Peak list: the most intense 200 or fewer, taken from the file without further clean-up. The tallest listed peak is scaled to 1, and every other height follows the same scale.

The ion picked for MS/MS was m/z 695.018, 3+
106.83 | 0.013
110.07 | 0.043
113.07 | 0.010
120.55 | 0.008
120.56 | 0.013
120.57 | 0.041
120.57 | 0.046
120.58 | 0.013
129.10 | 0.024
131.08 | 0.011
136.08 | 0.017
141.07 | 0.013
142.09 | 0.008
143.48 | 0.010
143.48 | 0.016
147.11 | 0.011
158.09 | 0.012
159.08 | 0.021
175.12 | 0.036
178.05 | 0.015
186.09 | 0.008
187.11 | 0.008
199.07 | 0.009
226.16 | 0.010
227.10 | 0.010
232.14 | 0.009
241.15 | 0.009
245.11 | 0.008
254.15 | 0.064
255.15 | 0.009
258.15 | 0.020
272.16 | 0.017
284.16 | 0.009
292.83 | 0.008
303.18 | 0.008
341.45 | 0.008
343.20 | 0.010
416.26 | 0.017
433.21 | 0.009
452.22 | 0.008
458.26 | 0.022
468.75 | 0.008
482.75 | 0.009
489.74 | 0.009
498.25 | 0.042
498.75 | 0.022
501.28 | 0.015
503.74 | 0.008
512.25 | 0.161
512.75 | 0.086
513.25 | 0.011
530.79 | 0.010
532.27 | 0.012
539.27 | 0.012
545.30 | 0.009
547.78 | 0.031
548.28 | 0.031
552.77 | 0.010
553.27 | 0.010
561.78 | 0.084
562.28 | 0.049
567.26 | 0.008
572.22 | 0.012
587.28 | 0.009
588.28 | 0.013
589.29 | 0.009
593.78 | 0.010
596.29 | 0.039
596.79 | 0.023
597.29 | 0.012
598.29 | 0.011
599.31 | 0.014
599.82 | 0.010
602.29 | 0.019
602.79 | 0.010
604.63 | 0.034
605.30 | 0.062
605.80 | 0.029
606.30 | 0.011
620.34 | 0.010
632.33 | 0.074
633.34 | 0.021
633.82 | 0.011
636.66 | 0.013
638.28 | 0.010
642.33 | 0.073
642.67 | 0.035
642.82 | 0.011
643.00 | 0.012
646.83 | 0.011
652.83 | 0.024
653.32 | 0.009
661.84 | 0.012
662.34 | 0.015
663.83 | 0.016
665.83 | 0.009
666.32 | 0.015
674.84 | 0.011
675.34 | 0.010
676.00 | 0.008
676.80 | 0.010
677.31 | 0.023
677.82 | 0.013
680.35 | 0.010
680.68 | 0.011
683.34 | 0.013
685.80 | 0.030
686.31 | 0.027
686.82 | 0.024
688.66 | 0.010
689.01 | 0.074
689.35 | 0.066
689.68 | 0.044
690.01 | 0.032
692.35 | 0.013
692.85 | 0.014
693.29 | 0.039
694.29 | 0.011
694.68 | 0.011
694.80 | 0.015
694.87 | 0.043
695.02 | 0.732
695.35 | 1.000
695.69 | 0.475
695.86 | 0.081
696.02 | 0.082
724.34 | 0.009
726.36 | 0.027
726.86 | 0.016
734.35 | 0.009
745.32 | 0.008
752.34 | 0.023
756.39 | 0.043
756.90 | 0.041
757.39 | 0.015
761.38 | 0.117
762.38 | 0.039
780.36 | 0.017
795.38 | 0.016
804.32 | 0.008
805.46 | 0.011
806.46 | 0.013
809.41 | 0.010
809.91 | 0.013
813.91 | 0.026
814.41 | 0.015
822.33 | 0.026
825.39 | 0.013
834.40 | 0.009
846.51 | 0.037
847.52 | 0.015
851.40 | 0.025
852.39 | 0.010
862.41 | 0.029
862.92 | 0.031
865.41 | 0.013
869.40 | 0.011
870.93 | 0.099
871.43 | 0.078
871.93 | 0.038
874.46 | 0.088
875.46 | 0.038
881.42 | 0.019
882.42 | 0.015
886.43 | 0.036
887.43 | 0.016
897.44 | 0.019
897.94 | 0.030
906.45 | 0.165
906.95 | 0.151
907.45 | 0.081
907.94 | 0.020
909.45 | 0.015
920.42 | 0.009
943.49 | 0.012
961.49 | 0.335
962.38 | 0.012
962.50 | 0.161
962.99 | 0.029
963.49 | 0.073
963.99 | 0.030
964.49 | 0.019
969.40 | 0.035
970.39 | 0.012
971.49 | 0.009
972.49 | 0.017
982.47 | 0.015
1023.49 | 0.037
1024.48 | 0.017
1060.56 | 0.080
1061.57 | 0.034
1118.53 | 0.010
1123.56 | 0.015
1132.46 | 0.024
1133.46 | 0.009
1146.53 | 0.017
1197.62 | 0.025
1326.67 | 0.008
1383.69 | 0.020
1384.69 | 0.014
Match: unassigned
Observed mass: 2082.032 Da

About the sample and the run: Proteolysis: trypsin. Instrument | Orbitrap Ascend.